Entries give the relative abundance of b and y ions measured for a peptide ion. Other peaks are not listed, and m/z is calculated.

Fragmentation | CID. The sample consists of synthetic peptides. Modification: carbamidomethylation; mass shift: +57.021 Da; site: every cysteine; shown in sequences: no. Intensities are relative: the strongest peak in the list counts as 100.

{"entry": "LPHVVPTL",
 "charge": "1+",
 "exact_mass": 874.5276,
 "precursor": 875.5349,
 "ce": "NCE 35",
 "masses": [330.2024, 348.2030, 429.2708, 447.2714, 528.3392, 546.3398, 643.3926, 665.3981, 744.4403, 762.4509],
 "heights": [8, 2, 7, 13, 2, 100, 12, 46, 9, 5],
 "label": ["y3", "b3", "y4", "b4", "y5", "b5", "b6", "y6", "b7", "y7"]}

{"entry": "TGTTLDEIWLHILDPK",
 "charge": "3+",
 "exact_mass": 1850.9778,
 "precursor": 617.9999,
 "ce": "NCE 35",
 "masses": [180.0999, 244.1656, 260.1241, 293.1840, 359.1925, 361.1718, 418.2554, 472.2766, 474.2558, 511.2951, 567.8372, 585.3607, 589.2828, 632.3585, 634.3195, 689.8719, 690.8615, 718.3254, 722.4196, 746.4139, 747.4036, 796.9377, 804.9171, 831.4094, 835.5036, 847.4616, 875.9724, 1017.4888, 1021.5829, 1130.5729, 1134.6670, 1263.7096, 1267.6317, 1378.7366, 1380.7158, 1491.8206, 1493.7998, 1592.8683],
 "heights": [1, 50, 1, 1, 1, 1, 1, 1, 2, 3, 2, 1, 1, 3, 1, 15, 9, 2, 1, 10, 5, 56, 100, 3, 1, 12, 3, 1, 1, 1, 1, 1, 1, 1, 1, 1, 1, 1],
 "label": ["y3++", "y2", "b3", "y5++", "y3", "b4", "y7++", "y4", "b5", "y8++", "y9++", "y5", "b6", "y10++", "b11++", "y11++", "b12++", "b7", "y6", "y12++", "b13++", "y13++", "b14++", "b8", "y7", "y14++", "y15++", "b9", "y8", "b10", "y9", "y10", "b11", "y11", "b12", "y12", "b13", "y13"]}

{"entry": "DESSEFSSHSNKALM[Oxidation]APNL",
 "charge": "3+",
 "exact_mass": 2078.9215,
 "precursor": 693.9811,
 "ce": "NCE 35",
 "masses": [245.0768, 246.1448, 332.1089, 343.1976, 414.2347, 419.1409, 437.2468, 494.2682, 537.7842, 547.2071, 548.1835, 561.2701, 604.2285, 606.3137, 668.2760, 674.3542, 703.7946, 745.3913, 760.3366, 766.8799, 782.2839, 831.4012, 833.8543, 869.3159, 869.3729, 873.4863, 874.9172, 918.4332, 974.9207, 982.9545, 987.5292, 1006.3748, 1074.5612, 1093.4069, 1207.4498, 1298.6521, 1666.7013],
 "heights": [8, 2, 2, 20, 16, 2, 1, 2, 3, 6, 4, 8, 5, 12, 15, 12, 3, 6, 17, 12, 10, 9, 53, 100, 100, 5, 10, 43, 91, 3, 3, 1, 1, 1, 2, 1, 1],
 "label": ["b2", "y2", "b3", "y3", "y4", "b4", "y8++", "y9++", "y10++", "b10++", "b5", "y5", "b11++", "y11++", "b12++", "y6", "b13++", "y7", "b14++", "y14++", "b7", "y15++", "b15++", "b8", "b16++", "y8", "y16++", "y17++", "b18++", "y18++", "y9", "b9", "y10", "b10", "b11", "y12", "b15"]}

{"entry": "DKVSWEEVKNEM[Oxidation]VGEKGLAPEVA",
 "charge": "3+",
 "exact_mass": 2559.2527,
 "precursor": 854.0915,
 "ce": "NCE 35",
 "masses": [244.1292, 318.1660, 343.1976, 373.1794, 392.7318, 415.2187, 430.2296, 457.2531, 486.2558, 487.2349, 535.2980, 551.2824, 599.3399, 608.3038, 608.8157, 616.3090, 656.3614, 672.8251, 673.3370, 730.3585, 745.3515, 746.3428, 784.4564, 794.4060, 795.8771, 843.9402, 874.3941, 888.9091, 908.4615, 913.4989, 952.9565, 970.5204, 972.9828, 973.4625, 981.4673, 1038.0093, 1066.0225, 1069.5887, 1073.5278, 1101.5575, 1109.5385, 1122.0543, 1159.0726, 1186.5756, 1215.6005, 1216.6241, 1236.1097, 1344.6431, 1345.6667, 1459.7097, 1491.6785, 1587.8047, 1590.7468, 1647.7683],
 "heights": [1, 1, 3, 1, 1, 15, 2, 1, 4, 1, 1, 1, 1, 2, 2, 3, 2, 4, 2, 4, 6, 6, 3, 6, 14, 2, 4, 7, 2, 2, 4, 6, 6, 10, 4, 19, 11, 4, 100, 5, 16, 2, 15, 42, 1, 2, 1, 1, 1, 1, 1, 1, 1, 1],
 "label": ["b2", "y3", "b3", "b6++", "y8++", "y4", "b4", "y9++", "y5", "b8++", "y11++", "b9++", "y6", "b10++", "y12++", "b5", "y7", "b11++", "y13++", "y14++", "b6", "b12++", "y8", "y15++", "b13++", "y16++", "b7", "b15++", "y17++", "y9", "b16++", "y10", "y18++", "b8", "b17++", "b18++", "y19++", "y11", "b19++", "b9", "y20++", "b20++", "y21++", "b21++", "b10", "y12", "b22++", "b11", "y13", "y14", "b12", "y15", "b13", "b14"]}

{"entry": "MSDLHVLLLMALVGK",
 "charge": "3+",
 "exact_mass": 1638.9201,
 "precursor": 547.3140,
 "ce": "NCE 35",
 "masses": [204.1343, 208.6470, 219.0798, 244.1656, 292.6285, 303.2027, 309.6858, 334.1067, 342.1627, 366.2278, 398.7047, 416.2867, 422.7699, 447.1908, 455.2468, 479.3119, 487.3239, 511.7888, 528.8461, 577.3090, 584.2497, 597.3755, 612.8276, 618.3643, 653.9176, 669.3696, 683.3181, 711.4311, 718.9038, 731.4484, 747.4146, 754.9471, 796.4022, 844.5325, 909.4863, 957.6165, 1022.5703, 1056.6849, 1153.6108, 1193.7439, 1224.6479, 1306.8279, 1337.7319],
 "heights": [5, 1, 2, 1, 2, 8, 6, 2, 5, 15, 7, 14, 3, 1, 20, 2, 35, 19, 5, 12, 5, 1, 13, 53, 5, 9, 5, 26, 3, 29, 2, 100, 9, 14, 17, 5, 8, 1, 1, 1, 1, 1, 1],
 "label": ["y2", "y4++", "b2", "y5++", "b5++", "y3", "y6++", "b3", "b6++", "y7++", "b7++", "y4", "y8++", "b4", "b8++", "y9++", "y5", "b9++", "y10++", "b10++", "b5", "y11++", "b11++", "y6", "y12++", "b12++", "b6", "y13++", "b13++", "y7", "b14++", "y14++", "b7", "y8", "b8", "y9", "b9", "y10", "b10", "y11", "b11", "y12", "b12"]}

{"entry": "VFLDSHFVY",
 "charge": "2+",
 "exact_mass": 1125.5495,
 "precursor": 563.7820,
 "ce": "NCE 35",
 "masses": [182.0812, 247.1441, 281.1496, 283.1421, 350.1767, 360.2282, 384.1716, 423.7109, 428.2180, 440.7136, 473.2451, 475.2551, 514.2478, 652.3090, 699.3461, 767.3359, 846.4145, 880.4199, 945.4828, 1027.4884],
 "heights": [30, 24, 3, 1, 1, 5, 1, 6, 2, 3, 33, 4, 3, 5, 6, 17, 11, 54, 100, 3],
 "label": ["y1", "b2", "y2", "y4++", "b6++", "b3", "y6++", "b7++", "y3", "y7++", "b8++", "b4", "y8++", "y5", "b6", "y6", "b7", "y7", "b8", "y8"]}

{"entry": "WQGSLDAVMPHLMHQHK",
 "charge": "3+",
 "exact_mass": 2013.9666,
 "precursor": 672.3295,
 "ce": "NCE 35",
 "masses": [206.6188, 275.1483, 284.1717, 315.1452, 340.6685, 372.1666, 397.2105, 412.2303, 459.1987, 465.7400, 514.2664, 549.2892, 572.2827, 579.7866, 629.3208, 664.8394, 680.3297, 687.3097, 722.3528, 733.8496, 758.3468, 778.8948, 793.4138, 802.3790, 822.4109, 850.9216, 857.4152, 866.4083, 914.9509, 930.4727, 934.9378, 988.4557, 1027.5254, 1158.5659, 1257.6343],
 "heights": [1, 1, 1, 6, 1, 1, 1, 1, 1, 1, 4, 1, 1, 3, 4, 5, 1, 1, 6, 1, 1, 5, 1, 1, 3, 100, 1, 1, 6, 1, 2, 1, 1, 1, 1],
 "label": ["y3++", "y4++", "y2", "b2", "y5++", "b3", "y6++", "y3", "b4", "y7++", "y8++", "y4", "b5", "y9++", "y10++", "y11++", "y5", "b6", "y12++", "b13++", "b7", "y13++", "y6", "b14++", "y14++", "y15++", "b8", "b15++", "y16++", "y7", "b16++", "b9", "y8", "y9", "y10"]}

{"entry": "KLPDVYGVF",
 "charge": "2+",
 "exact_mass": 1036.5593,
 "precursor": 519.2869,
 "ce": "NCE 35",
 "masses": [166.0863, 242.1863, 265.1547, 277.1708, 322.1761, 339.2391, 358.7025, 387.2133, 436.7475, 454.2660, 485.2395, 553.3344, 584.3079, 699.3348, 716.3978, 773.4192, 796.3876, 872.4876, 909.4716],
 "heights": [30, 9, 3, 1, 5, 1, 1, 3, 58, 3, 16, 18, 2, 2, 14, 14, 22, 100, 1],
 "label": ["y1", "b2", "y2", "b5++", "y3", "b3", "b6++", "b7++", "b8++", "b4", "y4", "b5", "y5", "y6", "b6", "b7", "y7", "b8", "y8"]}

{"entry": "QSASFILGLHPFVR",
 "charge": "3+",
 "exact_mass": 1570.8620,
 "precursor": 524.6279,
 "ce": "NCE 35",
 "masses": [175.1190, 211.1315, 216.0979, 259.6579, 274.1874, 287.1350, 328.1874, 374.1670, 384.7294, 413.2401, 421.2558, 469.7822, 526.3242, 527.7877, 576.3140, 599.8584, 634.3195, 643.3744, 655.3674, 678.8929, 699.3824, 722.4090, 747.4036, 768.4515, 804.4250, 825.4730, 917.5091, 938.5571, 1198.7095],
 "heights": [6, 2, 3, 4, 1, 3, 33, 3, 9, 100, 8, 81, 4, 1, 2, 57, 9, 40, 31, 46, 5, 15, 2, 4, 4, 12, 1, 1, 1],
 "label": ["y1", "y3++", "b2", "y4++", "y2", "b3", "y5++", "b4", "y6++", "y7++", "y3", "y8++", "y9++", "b10++", "b11++", "y10++", "b6", "y11++", "y5", "y12++", "b13++", "y13++", "b7", "y6", "b8", "y7", "b9", "y8", "y10"]}

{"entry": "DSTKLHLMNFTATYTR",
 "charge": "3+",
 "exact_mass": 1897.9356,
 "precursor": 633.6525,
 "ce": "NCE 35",
 "masses": [203.0663, 216.6081, 220.1186, 273.1501, 276.1666, 304.1139, 306.1610, 341.6796, 398.2216, 430.2191, 432.2089, 439.2299, 463.7419, 487.2405, 520.7633, 540.2776, 545.2930, 552.7607, 594.2975, 609.3028, 611.3148, 644.8214, 677.8323, 680.3399, 682.3519, 712.3624, 730.8638, 734.3743, 795.4359, 798.4218, 812.3954, 848.9456, 859.4308, 862.9193, 892.4616, 926.4764, 973.4738, 1040.5193, 1104.5143, 1187.5878, 1217.5983, 1288.6354, 1354.6572, 1467.7413],
 "heights": [3, 1, 1, 1, 5, 2, 1, 9, 30, 1, 4, 20, 15, 6, 37, 54, 9, 8, 58, 15, 96, 17, 16, 19, 33, 100, 7, 17, 21, 18, 4, 22, 40, 3, 2, 12, 69, 6, 15, 3, 2, 1, 1, 1],
 "label": ["b2", "b4++", "y3++", "b5++", "y2", "b3", "y5++", "b6++", "b7++", "y7++", "b4", "y3", "b8++", "y8++", "b9++", "y4", "b5", "y9++", "b10++", "y10++", "y5", "b11++", "y11++", "b12++", "b6", "y6", "b13++", "y12++", "b7", "y13++", "b14++", "y14++", "y7", "b15++", "y15++", "b8", "y8", "b9", "y9", "b10", "y10", "b11", "y11", "y12"]}

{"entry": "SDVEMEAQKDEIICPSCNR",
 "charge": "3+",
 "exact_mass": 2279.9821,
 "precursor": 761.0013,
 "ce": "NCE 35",
 "masses": [225.0999, 268.6159, 289.1619, 302.1347, 317.1423, 397.1576, 431.1772, 449.1925, 453.6996, 509.7291, 510.2417, 536.2245, 562.2177, 567.2426, 574.7630, 631.7639, 632.2764, 633.2773, 688.3059, 691.2603, 696.3239, 744.8480, 793.3080, 795.8718, 824.8633, 860.3931, 890.3560, 906.3920, 916.9057, 925.9133, 990.4346, 996.9210, 1018.4510, 1019.4761, 1039.9689, 1053.9425, 1097.4823, 1133.4779, 1148.5187, 1262.5205, 1263.5457, 1375.6046, 1391.6406, 1488.6886, 1648.7194],
 "heights": [1, 1, 1, 1, 4, 17, 2, 3, 7, 1, 3, 5, 2, 3, 1, 30, 30, 100, 41, 5, 7, 66, 77, 11, 54, 4, 5, 19, 2, 5, 2, 2, 2, 4, 1, 2, 1, 2, 1, 10, 6, 13, 1, 8, 2],
 "label": ["y3++", "y4++", "y2", "b3", "y5++", "y6++", "b4", "y3", "y7++", "b9++", "y8++", "y4", "b5", "b10++", "y9++", "b11++", "y10++", "y5", "b12++", "b6", "y11++", "b13++", "y6", "y13++", "b14++", "y14++", "b8", "y7", "b16++", "y15++", "y16++", "b17++", "b9", "y8", "y17++", "b18++", "y18++", "b10", "y9", "b11", "y10", "b12", "y11", "b13", "b14"]}

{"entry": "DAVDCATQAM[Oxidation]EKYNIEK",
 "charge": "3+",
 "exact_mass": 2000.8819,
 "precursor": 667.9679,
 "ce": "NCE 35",
 "masses": [187.0713, 195.1234, 252.1448, 276.1554, 286.1397, 389.2395, 397.7240, 401.1667, 462.2453, 503.2824, 535.7630, 561.1973, 571.2816, 632.2344, 635.3108, 685.8347, 721.3532, 733.2821, 750.3107, 794.4407, 801.3685, 807.3322, 858.8820, 861.3407, 863.8742, 908.4162, 923.4833, 928.3955, 932.3778, 1070.5187, 1079.4132, 1141.5558, 1208.4558, 1269.6144, 1441.6991],
 "heights": [1, 1, 1, 1, 4, 1, 1, 2, 1, 1, 3, 3, 2, 4, 10, 10, 13, 1, 1, 1, 23, 1, 100, 2, 2, 31, 1, 3, 1, 1, 1, 1, 1, 1, 1],
 "label": ["b2", "y3++", "y4++", "y2", "b3", "y3", "y6++", "b4", "y7++", "y4", "y8++", "b5", "y9++", "b6", "y10++", "y11++", "y12++", "b7", "b13++", "y6", "y13++", "b14++", "y14++", "b8", "b15++", "y15++", "y7", "b16++", "b9", "y8", "b10", "y9", "b11", "y10", "y12"]}

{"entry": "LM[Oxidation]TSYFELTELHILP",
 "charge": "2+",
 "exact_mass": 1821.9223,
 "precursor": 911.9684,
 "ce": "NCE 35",
 "masses": [342.2387, 362.1744, 449.2065, 468.2816, 479.2976, 592.3817, 606.3372, 612.2698, 721.4243, 731.3848, 741.3527, 759.3382, 781.9087, 797.8947, 822.4720, 854.4368, 888.3808],
 "heights": [1, 1, 1, 1, 1, 1, 3, 1, 2, 1, 12, 1, 1, 39, 12, 100, 2],
 "label": ["y3", "b3", "b4", "y8++", "y4", "y5", "y10++", "b5", "y6", "y12++", "b12++", "b6", "y13++", "b13++", "y7", "b14++", "b7"]}

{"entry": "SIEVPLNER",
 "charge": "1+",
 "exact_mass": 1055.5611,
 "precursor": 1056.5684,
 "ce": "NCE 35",
 "masses": [304.1616, 330.1660, 418.2045, 429.2344, 526.2871, 531.2885, 628.3413, 639.3712, 727.4097, 753.4141, 856.4523, 882.4567, 969.5364],
 "heights": [1, 1, 2, 1, 1, 1, 18, 1, 100, 1, 2, 2, 2],
 "label": ["y2", "b3", "y3", "b4", "b5", "y4", "y5", "b6", "y6", "b7", "y7", "b8", "y8"]}